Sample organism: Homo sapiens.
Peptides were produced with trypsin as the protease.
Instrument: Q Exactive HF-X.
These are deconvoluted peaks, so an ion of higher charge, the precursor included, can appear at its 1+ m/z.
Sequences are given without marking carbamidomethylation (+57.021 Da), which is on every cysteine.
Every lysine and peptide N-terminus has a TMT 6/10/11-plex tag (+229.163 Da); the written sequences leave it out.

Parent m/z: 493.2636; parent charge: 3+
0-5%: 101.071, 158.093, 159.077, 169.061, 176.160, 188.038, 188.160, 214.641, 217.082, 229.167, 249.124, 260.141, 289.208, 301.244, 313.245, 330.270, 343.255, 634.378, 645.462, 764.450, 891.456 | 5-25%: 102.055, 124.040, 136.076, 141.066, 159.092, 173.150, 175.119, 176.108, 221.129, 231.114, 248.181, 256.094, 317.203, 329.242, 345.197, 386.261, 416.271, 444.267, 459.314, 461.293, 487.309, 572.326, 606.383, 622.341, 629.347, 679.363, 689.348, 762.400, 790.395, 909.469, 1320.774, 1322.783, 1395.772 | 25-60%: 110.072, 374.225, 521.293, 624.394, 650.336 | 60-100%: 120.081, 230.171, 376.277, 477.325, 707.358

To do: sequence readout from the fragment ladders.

The precursor sits at m/z 493.2636 with charge 3+, so the neutral mass is 1476.769 Da.

In the y series, reading runs from the C-terminus and begins at water plus a proton (19.018):
y1 376.277: +357.259 = K(+229.16)
y2 477.325: +101.048 = T
y3 624.394: +147.069 = F
Mass difference, last y ion to MH+: 853.38 = an unresolved gap

b ladder as read from the N-terminus, with a proton (1.007) as the base:
b1 317.203: +316.196 = S with the terminal +229.16
b2 374.225: +57.022 = G
b3 521.293: +147.068 = F
b4 650.336: +129.043 = E
b5 707.358: +57.022 = G

b 707.358 plus y 624.394 differs from the neutral mass plus two protons by 147.03 = M(+15.99)

We match the spectrum to SGFEGM(ox)FTK, calculated mass 1476.769 Da.

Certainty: 99%
Fragment ions: imm(E) (102.055); imm(F) (120.081); int FT-CO (221.129); whole tag (230.171); int FT-H2O (231.114); int FT (249.124); a1 (289.208); b1 (317.203); b2 (374.225); y1 (376.277); y2-H2O (459.314); y2 (477.325); b3 (521.293); y3-H2O (606.383); a4 (622.341); y3 (624.394); b4 (650.336); a5 (679.363); b5-H2O (689.348); b5 (707.358); y5-CH4SO (764.450); b6-CH4SO (790.395)